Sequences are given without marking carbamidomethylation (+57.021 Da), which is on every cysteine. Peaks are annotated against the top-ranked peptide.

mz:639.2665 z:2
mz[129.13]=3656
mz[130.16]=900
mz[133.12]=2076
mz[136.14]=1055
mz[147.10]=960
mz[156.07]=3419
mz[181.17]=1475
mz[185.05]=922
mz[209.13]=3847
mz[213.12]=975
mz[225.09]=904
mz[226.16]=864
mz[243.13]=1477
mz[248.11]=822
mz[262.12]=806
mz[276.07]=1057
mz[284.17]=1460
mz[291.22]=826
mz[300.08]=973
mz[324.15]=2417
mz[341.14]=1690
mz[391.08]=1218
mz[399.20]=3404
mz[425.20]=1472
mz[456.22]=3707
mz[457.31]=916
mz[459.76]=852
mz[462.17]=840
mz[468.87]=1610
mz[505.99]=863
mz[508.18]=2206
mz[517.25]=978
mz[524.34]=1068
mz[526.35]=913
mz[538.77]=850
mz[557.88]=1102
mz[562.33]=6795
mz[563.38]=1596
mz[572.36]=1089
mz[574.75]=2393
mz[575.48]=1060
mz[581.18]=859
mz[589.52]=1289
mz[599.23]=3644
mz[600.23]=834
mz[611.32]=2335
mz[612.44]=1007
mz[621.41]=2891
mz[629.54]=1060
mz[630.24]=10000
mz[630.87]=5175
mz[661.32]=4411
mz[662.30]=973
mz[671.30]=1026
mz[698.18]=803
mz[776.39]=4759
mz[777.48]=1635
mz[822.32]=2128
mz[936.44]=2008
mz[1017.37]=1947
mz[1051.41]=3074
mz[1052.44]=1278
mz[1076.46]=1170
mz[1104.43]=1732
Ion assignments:
| m/z | ion |
|---|---|
| 630.24 | p-H2O++ |
| 562.33 | y4+ |
| 776.39 | y6+ |
| 661.32 | y5+ |
| 209.13 | b2-H2O+ |
| 599.23 | b5-H2O+ |
| 156.07 | y1+ |
| 399.20 | y3+ |
| 1051.41 | y8+ |
| 324.15 | b3-H2O+ |
| 574.75 | y9++ |
| 936.44 | y7+ |
| 1017.37 | b8-H2O+ |
| 1104.43 | b9-H2O+ |
| 777.48 | y6+ isotope |
| 468.87 | y7++ |
| 563.38 | y4+ isotope |
| 243.13 | y2+ |
| 1052.44 | y8+ isotope |
| 136.14 | imm(Y) |
| 662.30 | y5+ isotope |
| 526.35 | y8++ |
| 225.09 | y2-H2O+ |
| 600.23 | b5-H2O+ isotope |
| 698.18 | b6-H2O+ |
Rank 1: EPDCDVYRSH
Confidence in the match: very strong
Formula: C52H76N16O20S
Calculated mass: 1276.5143 Da
Precursor mass error: +3.3 ppm
Share of listed intensity explained: 54%
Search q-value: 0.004
Cleavage: one end was not made by the enzyme

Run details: Biological source: Sus scrofa domesticus. Sample conditions: strain: Duroc; material: seminal plasma extracellular vesicles; method: nano-LC C18, Orbitrap Fusion Lumos, positive mode, data-dependent acquisition. Protein cleavage by trypsin. Acquired with HCD fragmentation. Low-resolution MS/MS; allow 0.5 m/z on fragment masses.